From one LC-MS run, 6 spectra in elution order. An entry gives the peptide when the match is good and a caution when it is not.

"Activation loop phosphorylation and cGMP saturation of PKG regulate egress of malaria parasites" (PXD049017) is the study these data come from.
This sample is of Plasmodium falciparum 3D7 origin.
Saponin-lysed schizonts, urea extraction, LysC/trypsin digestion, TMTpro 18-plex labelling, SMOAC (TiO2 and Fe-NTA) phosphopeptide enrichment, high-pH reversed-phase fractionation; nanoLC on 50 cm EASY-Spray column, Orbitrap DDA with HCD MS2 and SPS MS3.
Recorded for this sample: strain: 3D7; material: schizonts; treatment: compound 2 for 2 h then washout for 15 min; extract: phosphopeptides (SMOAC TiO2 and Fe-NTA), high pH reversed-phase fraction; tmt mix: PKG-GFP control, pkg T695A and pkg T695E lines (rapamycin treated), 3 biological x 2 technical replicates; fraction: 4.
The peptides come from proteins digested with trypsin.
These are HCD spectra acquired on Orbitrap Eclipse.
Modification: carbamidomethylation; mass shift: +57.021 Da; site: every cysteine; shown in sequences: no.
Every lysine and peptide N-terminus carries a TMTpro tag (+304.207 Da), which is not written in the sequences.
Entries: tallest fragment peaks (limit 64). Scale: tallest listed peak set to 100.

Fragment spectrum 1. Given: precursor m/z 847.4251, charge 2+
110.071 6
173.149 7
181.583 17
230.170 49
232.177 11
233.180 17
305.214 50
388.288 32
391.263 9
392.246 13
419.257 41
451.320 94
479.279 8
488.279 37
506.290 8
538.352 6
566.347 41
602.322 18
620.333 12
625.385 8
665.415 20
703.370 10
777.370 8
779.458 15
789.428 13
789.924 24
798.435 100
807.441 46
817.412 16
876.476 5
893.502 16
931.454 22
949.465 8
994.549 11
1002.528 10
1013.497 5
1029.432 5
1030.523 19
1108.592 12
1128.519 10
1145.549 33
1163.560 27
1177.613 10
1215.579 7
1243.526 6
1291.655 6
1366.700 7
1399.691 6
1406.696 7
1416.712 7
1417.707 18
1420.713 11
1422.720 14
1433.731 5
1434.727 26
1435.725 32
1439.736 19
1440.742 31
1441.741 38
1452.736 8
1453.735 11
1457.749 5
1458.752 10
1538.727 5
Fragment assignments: 451.320 (y1), 566.347 (y2), 665.415 (y3), 779.458 (y4), 893.502 (y5), 994.549 (y6), 1108.592 (y7), 419.257 (b1), 1029.432 (b6), 1243.526 (b8), 876.476 (y5-NH3), 1177.613 (y8-H3PO4), 488.279 (b2-H3PO4), 602.322 (b3-H3PO4), 703.370 (b4-H3PO4), 817.412 (b5-H3PO4), 931.454 (b6-H3PO4), 1030.523 (b7-H3PO4), 1145.549 (b8-H3PO4), 391.263 (a1), 798.435 (precursor-H3PO4++), 305.214 (intact tag)
Leading candidate: NS(ph)NTNNVDK
Probability correct: 70%
Not ruled out: NSNT(ph)NNVDK [30%]
The doubt is over which residue is modified.
From protein: Monocarboxylate transporter, putative (PF3D7_0926400, C0H564)

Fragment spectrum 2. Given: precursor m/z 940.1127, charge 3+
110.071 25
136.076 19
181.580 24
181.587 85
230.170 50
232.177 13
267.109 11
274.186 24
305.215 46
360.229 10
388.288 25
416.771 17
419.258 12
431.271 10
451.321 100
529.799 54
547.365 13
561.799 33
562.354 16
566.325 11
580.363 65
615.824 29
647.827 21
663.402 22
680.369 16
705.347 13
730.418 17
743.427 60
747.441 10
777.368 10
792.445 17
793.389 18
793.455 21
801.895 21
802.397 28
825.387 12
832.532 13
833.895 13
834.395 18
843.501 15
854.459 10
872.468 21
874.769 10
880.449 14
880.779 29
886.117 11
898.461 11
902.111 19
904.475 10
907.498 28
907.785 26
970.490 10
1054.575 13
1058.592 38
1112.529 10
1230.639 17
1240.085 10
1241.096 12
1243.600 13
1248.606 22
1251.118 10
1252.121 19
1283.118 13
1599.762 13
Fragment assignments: 451.321 (y1), 580.363 (y2), 743.427 (y3), 872.468 (y4), 747.441 (b4), 561.799 (b7++), 647.827 (b9++), 833.895 (b13++), 562.354 (y2-H2O), 854.459 (y4-H2O), 1054.575 (y6-H3PO4), 730.418 (b4-NH3), 843.501 (b5-NH3), 1058.592 (b7-CH4SO), 1230.639 (b9-CH4SO), 825.387 (b13-NH3++), 547.365 (a2), 136.076 (imm(Y)), 305.215 (intact tag), 834.395 (b13++ iso1)
Leading candidate: RNATLM(ox)DGDNSGNLS(ph)EYEK
Probability correct: 90%
PTMs: oxidation on M6 and phosphorylation on S15 | From protein: Uncharacterized protein (PF3D7_0910200, Q8I350)

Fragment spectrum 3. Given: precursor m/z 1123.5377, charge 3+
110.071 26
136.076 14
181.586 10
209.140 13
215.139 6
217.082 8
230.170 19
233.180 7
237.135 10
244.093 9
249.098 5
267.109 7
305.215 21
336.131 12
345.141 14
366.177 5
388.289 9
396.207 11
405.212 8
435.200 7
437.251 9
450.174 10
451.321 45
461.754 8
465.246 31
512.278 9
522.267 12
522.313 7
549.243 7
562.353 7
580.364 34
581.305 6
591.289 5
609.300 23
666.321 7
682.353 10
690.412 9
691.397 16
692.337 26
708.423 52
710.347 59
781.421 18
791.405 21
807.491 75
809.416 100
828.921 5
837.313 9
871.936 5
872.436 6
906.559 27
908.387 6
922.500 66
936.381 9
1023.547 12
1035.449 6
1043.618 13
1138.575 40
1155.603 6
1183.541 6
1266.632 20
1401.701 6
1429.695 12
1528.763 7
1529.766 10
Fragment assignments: 451.321 (y1), 580.364 (y2), 708.423 (y3), 807.491 (y4), 906.559 (y5), 1043.618 (y6), 522.313 (y6++), 465.246 (b1), 522.267 (b2), 609.300 (b3), 710.347 (b4), 809.416 (b5), 922.500 (b6), 1023.547 (b7), 1138.575 (b8), 1266.632 (b9), 1429.695 (b10), 1528.763 (b11), 562.353 (y2-H2O), 690.412 (y3-H2O), 691.397 (y3-NH3), 871.936 (y13-H3PO4++), 591.289 (b3-H2O), 692.337 (b4-H2O), 791.405 (b5-H2O), 437.251 (a1), 581.305 (a3), 682.353 (a4), 781.421 (a5), 1401.701 (a10), 209.140 (internal HV-CO), 215.139 (internal IT), 217.082 (internal TD), 237.135 (internal HV), 244.093 (internal DQ), 249.098 (internal EH-H2O), 267.109 (internal EH), 345.141 (internal TDQ), 366.177 (internal EHV), 110.071 (imm(H)), 136.076 (imm(Y)), 305.215 (intact tag), 872.436 (y13-H3PO4++ iso1), 1529.766 (b11 iso1)
Leading candidate: CGSTVITDQYVS(ph)GQDNSEHVVQEK
Probability correct: 50%
Not ruled out: CGSTVITDQYVSGQDNS(ph)EHVVQEK [50%]
The doubt is over which residue is modified.
From protein: DNA/RNA-binding protein ALBA1 (ALBA1, Q8IAX8)

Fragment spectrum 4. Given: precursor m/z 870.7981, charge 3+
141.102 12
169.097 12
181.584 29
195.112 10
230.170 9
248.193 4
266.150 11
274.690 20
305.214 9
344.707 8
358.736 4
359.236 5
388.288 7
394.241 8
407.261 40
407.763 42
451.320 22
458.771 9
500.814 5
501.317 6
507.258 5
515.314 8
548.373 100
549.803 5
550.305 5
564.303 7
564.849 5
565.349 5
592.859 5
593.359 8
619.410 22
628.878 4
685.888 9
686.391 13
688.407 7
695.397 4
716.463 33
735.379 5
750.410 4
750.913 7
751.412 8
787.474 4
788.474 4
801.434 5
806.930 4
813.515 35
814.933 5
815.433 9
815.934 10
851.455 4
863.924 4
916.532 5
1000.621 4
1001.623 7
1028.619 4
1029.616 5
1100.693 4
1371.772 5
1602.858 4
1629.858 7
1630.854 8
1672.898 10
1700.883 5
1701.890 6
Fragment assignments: 451.320 (y1), 548.373 (y2), 274.690 (y2++), 619.410 (y3), 716.463 (y4), 358.736 (y4++), 813.515 (y5), 407.261 (y5++), 507.258 (b7++), 863.924 (b14++), 688.407 (b4-H3PO4), 344.707 (b4-H3PO4++), 787.474 (b5-H3PO4), 394.241 (b5-H3PO4++), 1028.619 (b8-H3PO4), 592.859 (b10-H3PO4++), 685.888 (b12-H3PO4++), 750.410 (b13-H3PO4++), 814.933 (b14-H3PO4++), 141.102 (internal AP-CO), 169.097 (internal AP), 195.112 (internal PP), 266.150 (internal APP), 305.214 (intact tag), 407.763 (y5++ iso1), 686.391 (b12-H3PO4++ iso1), 750.913 (b13-H3PO4++ iso1), 751.412 (b13-H3PO4++ iso2), 815.433 (b14-H3PO4++ iso1), 815.934 (b14-H3PO4++ iso2)
Leading candidate: RSAS(ph)VAGIVGADEEAPPAPK
Probability correct: 65%
Not ruled out: RS(ph)ASVAGIVGADEEAPPAPK [35%]
The doubt is over which residue is modified.
From protein: Rhoptry-associated protein 1 (PF3D7_1410400, Q8ILZ1)

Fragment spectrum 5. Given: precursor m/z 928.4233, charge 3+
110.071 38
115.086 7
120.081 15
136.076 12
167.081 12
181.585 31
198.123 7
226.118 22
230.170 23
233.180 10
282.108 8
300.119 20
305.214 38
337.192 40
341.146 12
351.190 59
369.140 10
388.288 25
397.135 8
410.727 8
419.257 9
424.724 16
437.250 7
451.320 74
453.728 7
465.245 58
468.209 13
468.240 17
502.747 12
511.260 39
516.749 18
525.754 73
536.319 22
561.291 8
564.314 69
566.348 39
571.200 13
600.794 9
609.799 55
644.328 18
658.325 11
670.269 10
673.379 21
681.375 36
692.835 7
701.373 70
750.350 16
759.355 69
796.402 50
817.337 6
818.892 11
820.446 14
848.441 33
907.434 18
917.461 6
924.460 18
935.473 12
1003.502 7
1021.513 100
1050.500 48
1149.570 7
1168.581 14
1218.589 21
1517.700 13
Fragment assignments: 451.320 (y1), 566.348 (y2), 681.375 (y3), 796.402 (y4), 924.460 (y5), 1021.513 (y6), 511.260 (y6++), 1168.581 (y7), 465.245 (b1), 564.314 (b2), 701.373 (b3), 351.190 (b3++), 848.441 (b4), 424.724 (b4++), 935.473 (b5), 468.240 (b5++), 1050.500 (b6), 525.754 (b6++), 1149.570 (b7), 907.434 (y5-NH3), 453.728 (y5-H2O++), 1003.502 (y6-H2O), 502.747 (y6-NH3++), 917.461 (b5-H2O), 516.749 (b6-H2O++), 1218.589 (b8-H3PO4), 609.799 (b8-H3PO4++), 658.325 (b9-H3PO4++), 1517.700 (b11-H3PO4), 759.355 (b11-H3PO4++), 437.250 (a1), 536.319 (a2), 673.379 (a3), 820.446 (a4), 198.123 (internal PQ-CO), 226.118 (internal PQ), 282.108 (internal PSD-H2O), 300.119 (internal PSD), 341.146 (internal PQD), 571.200 (internal PQDDD), 110.071 (imm(H)), 120.081 (imm(F)), 305.214 (intact tag)
Leading candidate: CVHFSDVS(ph)PSDFPQDDDK
Probability correct: 99%
PTMs: phosphorylation on S8 | From protein: Suppressor of forked domain-containing protein (PF3D7_0526500, Q8I3K0)

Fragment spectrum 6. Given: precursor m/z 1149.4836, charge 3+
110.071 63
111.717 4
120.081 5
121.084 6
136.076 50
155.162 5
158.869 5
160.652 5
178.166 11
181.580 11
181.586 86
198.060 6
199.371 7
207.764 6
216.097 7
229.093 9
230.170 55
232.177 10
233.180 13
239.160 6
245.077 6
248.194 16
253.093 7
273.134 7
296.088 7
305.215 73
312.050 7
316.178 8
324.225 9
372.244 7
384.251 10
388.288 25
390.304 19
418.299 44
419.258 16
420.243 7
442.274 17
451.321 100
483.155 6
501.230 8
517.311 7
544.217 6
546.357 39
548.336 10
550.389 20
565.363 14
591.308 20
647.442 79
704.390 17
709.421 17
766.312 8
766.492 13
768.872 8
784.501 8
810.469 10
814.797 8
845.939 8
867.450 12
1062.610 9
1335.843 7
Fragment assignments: 451.321 (y1), 550.389 (y2), 647.442 (y3), 324.225 (y3++), 784.501 (y4), 418.299 (b1), 546.357 (b2), 709.421 (b3), 810.469 (b4), 766.492 (y4-H2O), 390.304 (a1), 245.077 (internal DE), 110.071 (imm(H)), 136.076 (imm(Y)), 305.215 (intact tag)
Leading candidate: LQYTES(ph)DDEGS(ph)DEYCEGGYHPVK
Probability correct: 35%
Not ruled out: LQYTES(ph)DDEGSDEY(ph)CEGGYHPVK [20%]; LQYTES(ph)DDEGSDEYCEGGY(ph)HPVK [20%]; none of these [25%]
The doubt is over which residue is modified.